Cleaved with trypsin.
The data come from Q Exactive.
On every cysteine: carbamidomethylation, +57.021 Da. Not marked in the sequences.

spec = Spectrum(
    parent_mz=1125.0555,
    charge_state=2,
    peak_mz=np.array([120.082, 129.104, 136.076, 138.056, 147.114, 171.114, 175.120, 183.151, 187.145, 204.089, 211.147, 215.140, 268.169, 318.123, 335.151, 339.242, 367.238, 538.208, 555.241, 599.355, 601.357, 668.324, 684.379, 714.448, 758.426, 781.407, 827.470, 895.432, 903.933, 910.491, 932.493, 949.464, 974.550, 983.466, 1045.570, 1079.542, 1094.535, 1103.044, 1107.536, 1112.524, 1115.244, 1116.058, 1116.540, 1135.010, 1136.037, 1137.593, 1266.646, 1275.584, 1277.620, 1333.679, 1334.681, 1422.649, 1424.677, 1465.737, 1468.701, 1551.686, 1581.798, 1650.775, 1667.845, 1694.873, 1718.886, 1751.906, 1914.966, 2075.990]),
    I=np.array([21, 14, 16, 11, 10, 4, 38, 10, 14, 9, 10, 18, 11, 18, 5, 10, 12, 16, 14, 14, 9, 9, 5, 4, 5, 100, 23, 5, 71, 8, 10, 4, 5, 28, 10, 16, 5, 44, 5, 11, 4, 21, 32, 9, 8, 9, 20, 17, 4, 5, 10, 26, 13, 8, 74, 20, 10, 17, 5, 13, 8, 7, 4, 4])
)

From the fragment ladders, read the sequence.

The precursor is at m/z 1125.0555, its charge is 2+, and its neutral mass is 2248.096 Da.

y ions in order from the C-terminus, measured from water plus a proton (19.018):
y1 175.120: +156.102 = R
y2 335.151: +160.031 = C(+57.02)
y4 555.241: +220.090 = a gap that may be G + Y (this step gives no order)
y5 668.324: +113.083 = L/I
y6 781.407: +113.083 = L/I
y8 983.466: +202.059 = a gap that may be A + M, or D + S (this step gives no order)
y9 1112.524: +129.058 = E
y10 1275.584: +163.060 = Y
y11 1422.649: +147.065 = F
y12 1551.686: +129.037 = E
Going from the last y ion to the whole peptide (MH+): 697.42 = a stretch that the mass alone does not identify

For the b series, read from the N-terminus and start from a proton (1.007):
b2 215.140: +214.133 = a gap that may be L/I + T (this step gives no order)
b 599.355: +384.215 = a stretch that the mass alone does not identify
b 827.470: +228.115 = a gap that may be D + L/I, or E + V (this step gives no order)
b 974.550: +147.080 = F
b 1266.646: +292.096 = a gap that may be E + Y (this step gives no order)
b 1468.701: +202.055 = a gap that may be D + S (this step gives no order)
b 1581.798: +113.097 = L/I
b 1694.873: +113.075 = L/I
b 1751.906: +57.033 = G
b 1914.966: +163.060 = Y
Mass difference, last b ion to MH+ minus H2O: 316.13 = a gap that may be C(+57.02) + R (this step gives no order)

Between the cleavages of b 599.355 and y 1551.686, by the precursor mass: 99.07 = V

These steps get as far as <gap 214.133><gap 384.215>VEFYE<gap 202.055>LLGYCR, leaving the gaps open. Read L as L or I.

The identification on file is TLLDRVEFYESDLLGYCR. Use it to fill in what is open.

TL weighs 214.132, for the gap of 214.133.
LDR weighs 384.212, for the gap of 384.215.
SD weighs 202.059, for the gap of 202.055.
Total: 2248.083 Da calculated, 2248.096 Da from the precursor.

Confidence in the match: 0.99
Ion assignments: 120.082: imm(F); 136.076: imm(Y); 171.114: internal LG; 175.120: y1; 187.145: a2; 215.140: b2; 318.123: y2-NH3; 335.151: y2; 538.208: y4-NH3; 555.241: y4; 599.355: b5; 668.324: y5; 781.407: y6; 827.470: b7; 895.432: y14-NH3++; 903.933: y14++; 949.464: b16-NH3++; 974.550: b8; 983.466: y8; 1112.524: y9; 1116.058: parent-H2O++; 1116.540: parent-NH3++; 1137.593: b9; 1266.646: b10; 1275.584: y10; 1422.649: y11; 1468.701: b12; 1551.686: y12; 1581.798: b13; 1650.775: y13; 1694.873: b14; 1751.906: b15; 1914.966: b16